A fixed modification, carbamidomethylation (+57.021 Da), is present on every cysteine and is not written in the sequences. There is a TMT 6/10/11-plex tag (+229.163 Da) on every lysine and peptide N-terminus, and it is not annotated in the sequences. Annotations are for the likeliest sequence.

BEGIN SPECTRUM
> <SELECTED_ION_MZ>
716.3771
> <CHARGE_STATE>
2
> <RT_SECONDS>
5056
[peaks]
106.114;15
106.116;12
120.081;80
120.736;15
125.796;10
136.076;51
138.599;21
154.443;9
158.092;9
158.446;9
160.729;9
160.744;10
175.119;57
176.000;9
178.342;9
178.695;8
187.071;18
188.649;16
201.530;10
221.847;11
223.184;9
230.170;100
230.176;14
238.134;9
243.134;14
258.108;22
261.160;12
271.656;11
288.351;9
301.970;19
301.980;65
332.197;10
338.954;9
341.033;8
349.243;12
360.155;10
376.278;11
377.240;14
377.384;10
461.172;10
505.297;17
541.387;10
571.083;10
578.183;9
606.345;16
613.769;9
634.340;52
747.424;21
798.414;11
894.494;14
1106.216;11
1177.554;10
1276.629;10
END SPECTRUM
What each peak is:
mz,ion
175.119,y1 +R
798.414,y6
377.240,b1 +F
505.297,b3 +AG
634.340,b4 +E
747.424,b5 +L
894.494,b6 +F
158.092,y1-NH3
349.243,a1
606.345,a4
258.108,internal-AGE
332.197,internal-LFA
120.081,imm F
136.076,imm Y
230.170,intact tag
Rank 1: FAGELFAYER - 99%
Monoisotopic mass: 1430.7397 Da | Mass error: -0.0 ppm | Intensity explained: 50% | Bonds covered: 6 of 9 | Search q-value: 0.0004

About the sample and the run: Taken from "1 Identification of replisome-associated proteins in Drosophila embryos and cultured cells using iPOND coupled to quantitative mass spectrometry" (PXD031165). Taxon: Drosophila melanogaster. Digestion: trypsin. Fragmentation: HCD.